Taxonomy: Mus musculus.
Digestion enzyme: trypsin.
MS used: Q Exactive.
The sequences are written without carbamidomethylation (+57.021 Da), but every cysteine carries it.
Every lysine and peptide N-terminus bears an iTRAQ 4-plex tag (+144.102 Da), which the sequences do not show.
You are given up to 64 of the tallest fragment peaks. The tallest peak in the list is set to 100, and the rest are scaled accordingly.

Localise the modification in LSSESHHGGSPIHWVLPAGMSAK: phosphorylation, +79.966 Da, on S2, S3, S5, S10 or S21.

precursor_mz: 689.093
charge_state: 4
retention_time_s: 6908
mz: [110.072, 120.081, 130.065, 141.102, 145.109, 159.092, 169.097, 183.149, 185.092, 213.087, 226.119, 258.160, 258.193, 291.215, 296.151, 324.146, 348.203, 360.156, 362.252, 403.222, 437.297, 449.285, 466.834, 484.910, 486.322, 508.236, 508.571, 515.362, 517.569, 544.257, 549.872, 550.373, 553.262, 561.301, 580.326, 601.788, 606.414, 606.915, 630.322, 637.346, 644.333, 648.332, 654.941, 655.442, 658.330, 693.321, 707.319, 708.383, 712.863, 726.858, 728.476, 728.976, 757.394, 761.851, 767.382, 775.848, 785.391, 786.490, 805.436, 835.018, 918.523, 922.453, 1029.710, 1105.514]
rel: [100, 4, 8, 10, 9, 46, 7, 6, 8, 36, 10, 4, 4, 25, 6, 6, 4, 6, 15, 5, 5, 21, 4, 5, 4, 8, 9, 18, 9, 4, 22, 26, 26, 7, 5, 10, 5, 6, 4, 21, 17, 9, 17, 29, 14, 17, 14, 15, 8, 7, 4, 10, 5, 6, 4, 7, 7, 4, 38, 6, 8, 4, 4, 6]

With the modification at S10, the peptide reads LSSESHHGGS[+79.9663]PIHWVLPAGMSAK. Modification at S10 explains b5+ at 648.332, b6+ at 785.391 and b7+ at 922.453; modification at S5 does not. The ion evidence from b4+ at 561.301, b5+ at 648.332 and b6+ at 785.391 matches a modified S10 and not a modification on S3. The fragment evidence, b4+ at 561.301, b5+ at 648.332 and b6+ at 785.391, agrees with S10 but not with S2.

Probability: 0.99
Explained peaks: imm. H = 110.072 | imm. W = 159.092 | y7+ = 805.436 | b10-H3PO4++ = 553.262 | y1+ = 291.215 | y5+ = 637.346 | y3+ = 449.285 | y2+ = 362.252 | y6+ = 708.383 | b12++ = 707.319 | b12-H3PO4++ = 658.330 | internal PA-CO = 141.102 | internal PAG = 226.119 | b11-H3PO4++ = 601.788 | whole tag = 145.109 | b13+++ = 517.569 | b5+ = 648.332 | y8+ = 918.523 | b6+ = 785.391 | b4+ = 561.301 | internal PA = 169.097 | b13-H3PO4++ = 726.858 | b13++ = 775.848 | b10-H3PO4+ = 1105.514 | internal HW-CO = 296.151 | internal HW = 324.146 | y4+ = 580.326 | a6+ = 757.394 | y7++ = 403.222 | internal PIH = 348.203 | b5-H2O+ = 630.322 | b6-H2O+ = 767.382 | b1+ = 258.193 | b7+ = 922.453